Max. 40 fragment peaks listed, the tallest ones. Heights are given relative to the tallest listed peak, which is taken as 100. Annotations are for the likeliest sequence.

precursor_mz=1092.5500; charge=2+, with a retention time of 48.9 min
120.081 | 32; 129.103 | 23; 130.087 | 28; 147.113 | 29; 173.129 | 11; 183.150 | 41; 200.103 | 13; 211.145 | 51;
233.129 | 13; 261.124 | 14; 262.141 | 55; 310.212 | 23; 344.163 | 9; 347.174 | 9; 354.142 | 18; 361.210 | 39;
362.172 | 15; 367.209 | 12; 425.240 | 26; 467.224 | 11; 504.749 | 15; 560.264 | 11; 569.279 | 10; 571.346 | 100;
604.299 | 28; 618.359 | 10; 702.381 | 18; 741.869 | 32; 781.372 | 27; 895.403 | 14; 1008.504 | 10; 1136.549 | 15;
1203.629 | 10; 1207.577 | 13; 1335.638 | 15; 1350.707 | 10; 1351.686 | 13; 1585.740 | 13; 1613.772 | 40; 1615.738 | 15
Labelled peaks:
147.113 y(1)
262.141 y(2)
361.210 y(3)
571.346 y(5)
702.381 y(6)
367.209 b(3)
781.372 b(7)
895.403 b(8)
1008.504 b(9)
504.749 b(9)^2
1136.549 b(10)
1207.577 b(11)
604.299 b(11)^2
1335.638 b(12)
741.869 b(13)^2
1613.772 b(14)
129.103 y(1)-H2O
130.087 y(1)-NH3
560.264 b(10)-NH3^2
183.150 internal PL-CO
200.103 internal QA
211.145 internal PL
310.212 internal PLV
347.174 internal AQF
425.240 internal PLVD
120.081 immonium F
Best hit: [-17.0265]-QVRPMADNLQAQFMPLVDK (0.99)
PTMs: cyclisation to pyroglutamate on the N-terminus; Elemental formula: C96H154N26O28S2; Calculated monoisotopic mass: 2183.0867 Da; Mass error: -0.6 ppm; Bonds covered: 12 of 18; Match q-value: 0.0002; Protein: Type-4 ice-structuring protein LS-12 (AFP4, B9EPP5); Protein positions: 93-111; Organism: Salmo salar; Observed mass: 2183.085 Da; Order not fixed by the main ion series: Q1-R3, P4-D7, P15-L16

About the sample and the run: Sample origin: Salmo salar. Sample conditions: material: blood serum. Digestion of the proteins employed trypsin. Fragmentation: HCD; instrument: Q Exactive.